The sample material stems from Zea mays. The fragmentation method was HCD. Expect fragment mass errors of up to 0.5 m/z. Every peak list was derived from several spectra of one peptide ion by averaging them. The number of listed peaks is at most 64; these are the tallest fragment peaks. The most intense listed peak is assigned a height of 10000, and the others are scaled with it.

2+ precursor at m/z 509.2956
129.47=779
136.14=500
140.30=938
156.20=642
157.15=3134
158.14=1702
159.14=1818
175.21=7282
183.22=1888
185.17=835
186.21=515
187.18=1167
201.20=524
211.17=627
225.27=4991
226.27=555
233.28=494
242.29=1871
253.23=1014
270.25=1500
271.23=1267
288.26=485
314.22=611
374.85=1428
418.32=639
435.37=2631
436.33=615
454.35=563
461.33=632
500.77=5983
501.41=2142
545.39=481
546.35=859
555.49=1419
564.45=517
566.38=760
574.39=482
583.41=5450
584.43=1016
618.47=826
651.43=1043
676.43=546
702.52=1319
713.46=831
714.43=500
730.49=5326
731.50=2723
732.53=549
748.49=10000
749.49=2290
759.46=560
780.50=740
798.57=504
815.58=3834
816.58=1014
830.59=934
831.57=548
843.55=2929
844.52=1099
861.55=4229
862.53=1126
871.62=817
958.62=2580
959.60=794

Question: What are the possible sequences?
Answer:
#1 RIPSEFLR, confident, 99%

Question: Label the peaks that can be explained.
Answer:
m/z 748.49: y6
m/z 175.21: y1
m/z 500.77: precursor-H2O 2+
m/z 583.41: b5
m/z 730.49: b6
m/z 861.55: y7
m/z 157.15: y1-H2O
m/z 843.55: b7
m/z 435.37: y3
m/z 749.49: y6 isotope
m/z 242.29: a2
m/z 270.25: b2
m/z 374.85: y6 2+
m/z 702.52: a6
m/z 862.53: y7 isotope
m/z 651.43: y5
m/z 584.43: b5 isotope
m/z 253.23: b2-NH3
m/z 546.35: y4-H2O
m/z 713.46: b6-NH3
m/z 566.38: b5-NH3
m/z 418.32: y3-NH3
m/z 454.35: b4
m/z 564.45: y4
m/z 714.43: b6-NH3 isotope
m/z 288.26: y2

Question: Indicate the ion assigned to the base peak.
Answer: m/z 748.49 is labelled y6, which refers to the last 6 residues (PSEFLR), charge 1+.

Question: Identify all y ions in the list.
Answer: y1, y2, y3, y4, y5, y6 and y7.

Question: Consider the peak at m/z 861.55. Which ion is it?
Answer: m/z 861.55 is due to y7, that is, the last 7 residues (IPSEFLR), charge 1+.

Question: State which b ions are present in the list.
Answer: b2, b4, b5, b6 and b7.